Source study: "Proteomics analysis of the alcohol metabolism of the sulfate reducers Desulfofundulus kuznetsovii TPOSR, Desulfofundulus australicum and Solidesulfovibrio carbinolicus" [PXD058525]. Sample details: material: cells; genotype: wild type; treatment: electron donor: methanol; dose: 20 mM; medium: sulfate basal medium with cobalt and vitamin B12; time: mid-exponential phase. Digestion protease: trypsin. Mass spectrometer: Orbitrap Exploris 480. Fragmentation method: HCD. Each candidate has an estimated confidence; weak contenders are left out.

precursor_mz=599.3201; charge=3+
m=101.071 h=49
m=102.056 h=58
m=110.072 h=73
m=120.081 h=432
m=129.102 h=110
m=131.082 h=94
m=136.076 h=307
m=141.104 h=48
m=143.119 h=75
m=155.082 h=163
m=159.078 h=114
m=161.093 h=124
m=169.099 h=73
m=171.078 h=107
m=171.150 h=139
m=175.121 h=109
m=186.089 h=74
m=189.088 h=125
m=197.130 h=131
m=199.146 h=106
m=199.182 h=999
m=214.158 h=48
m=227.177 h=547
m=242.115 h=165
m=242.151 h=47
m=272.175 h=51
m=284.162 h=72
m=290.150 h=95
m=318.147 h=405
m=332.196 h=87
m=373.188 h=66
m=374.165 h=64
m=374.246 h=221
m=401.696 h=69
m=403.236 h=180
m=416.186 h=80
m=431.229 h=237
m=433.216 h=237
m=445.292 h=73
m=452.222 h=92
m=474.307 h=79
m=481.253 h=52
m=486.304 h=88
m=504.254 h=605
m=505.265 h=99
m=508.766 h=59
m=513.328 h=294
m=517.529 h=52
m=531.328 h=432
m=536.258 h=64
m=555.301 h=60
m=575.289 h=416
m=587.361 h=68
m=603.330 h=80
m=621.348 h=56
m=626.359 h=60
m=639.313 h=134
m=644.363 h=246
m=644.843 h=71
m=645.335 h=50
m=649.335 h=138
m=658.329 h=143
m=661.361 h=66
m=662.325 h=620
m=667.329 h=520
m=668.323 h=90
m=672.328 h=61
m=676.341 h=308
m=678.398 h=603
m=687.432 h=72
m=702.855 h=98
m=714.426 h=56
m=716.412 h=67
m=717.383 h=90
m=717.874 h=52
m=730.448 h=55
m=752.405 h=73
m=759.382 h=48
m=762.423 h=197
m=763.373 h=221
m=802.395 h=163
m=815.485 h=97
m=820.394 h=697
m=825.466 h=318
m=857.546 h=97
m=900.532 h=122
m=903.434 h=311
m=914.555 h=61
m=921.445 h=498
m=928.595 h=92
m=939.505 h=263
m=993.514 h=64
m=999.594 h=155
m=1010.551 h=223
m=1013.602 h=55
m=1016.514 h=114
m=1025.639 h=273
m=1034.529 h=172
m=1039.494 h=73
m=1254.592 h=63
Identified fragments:
  175.121 y1 +R
  433.216 y4 +NSG
  504.254 y5 +A
  575.289 y6 +A
  662.325 y7 +S
  763.373 y8 +T
  820.394 y9 +G
  921.445 y10 +T
  1034.529 y11 +L
  676.341 y14++ +PGY
  227.177 b2 +LI
  374.246 b3 +F
  762.423 b7
  416.186 y4-NH3
  373.188 y8-H2O++
  401.696 y9-H2O++
  903.434 y10-H2O
  452.222 y10-H2O++
  1016.514 y11-H2O
  508.766 y11-H2O++
  667.329 y14-H2O++
  702.855 y15-H2O++
  199.182 a2
  131.082 TG-CO internal
  141.104 AP-CO internal
  155.082 PG internal
  159.078 TG internal
  169.099 AP internal
  186.089 AN internal
  318.147 PGY internal
  332.196 IFA internal
  431.229 PGYL internal
  120.081 imm(F)
  136.076 imm(Y)
Shortlist:
- LIFAPGYLTGTSAANSGR, probability 99%
Modified residues: none | Formula: C80H126N22O25 | Share of listed intensity explained: 55% | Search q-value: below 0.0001 | From protein: Aldehyde ferredoxin oxidoreductase (C3Y92_00790, A0A4V0YQC8) | Protein positions: 53-70 | Observed mass: 1794.938 Da | Residues the ladder does not order: P5-Y7, N15-G17
Probably mixed in: TSANFFGSVLR (2+, m/z 599.82): b2 189.088, y4 474.307, y5 531.328, y6 678.398, y7 825.466, y8 939.505, y9 1010.551